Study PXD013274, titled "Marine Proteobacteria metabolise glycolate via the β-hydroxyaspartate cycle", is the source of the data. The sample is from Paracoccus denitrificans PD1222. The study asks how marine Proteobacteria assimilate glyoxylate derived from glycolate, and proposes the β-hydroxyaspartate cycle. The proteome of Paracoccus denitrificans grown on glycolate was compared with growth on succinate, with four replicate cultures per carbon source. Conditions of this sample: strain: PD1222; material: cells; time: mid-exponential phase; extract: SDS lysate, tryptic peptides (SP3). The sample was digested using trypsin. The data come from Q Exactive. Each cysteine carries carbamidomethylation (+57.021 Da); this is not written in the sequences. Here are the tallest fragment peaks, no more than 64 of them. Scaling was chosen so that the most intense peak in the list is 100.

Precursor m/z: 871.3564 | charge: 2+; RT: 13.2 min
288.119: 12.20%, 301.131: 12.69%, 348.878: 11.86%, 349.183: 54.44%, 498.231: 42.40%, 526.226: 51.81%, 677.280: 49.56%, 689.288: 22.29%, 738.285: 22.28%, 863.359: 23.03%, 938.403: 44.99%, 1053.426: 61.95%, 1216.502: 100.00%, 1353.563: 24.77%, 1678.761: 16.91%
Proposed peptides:
1. GETTHYDTVCNDSSR [99%]
Intensity explained: 91%; Bond coverage: 7 of 14; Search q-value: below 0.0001; Organism: Paracoccus denitrificans; Neutral mass: 1740.698 Da; Order not shown by the fragments: G1-T3, T8-V9, C10-D12, S13-R15
What each peak is:
288.119: 12.20% [b3], 301.131: 12.69% [HY internal], 348.878: 11.86% [?], 349.183: 54.44% [y3], 498.231: 42.40% [a5], 526.226: 51.81% [b5], 677.280: 49.56% [y11²⁺], 689.288: 22.29% [b6], 738.285: 22.28% [y6], 863.359: 23.03% [?], 938.403: 44.99% [y8], 1053.426: 61.95% [y9], 1216.502: 100.00% [y10], 1353.563: 24.77% [y11], 1678.761: 16.91% [?]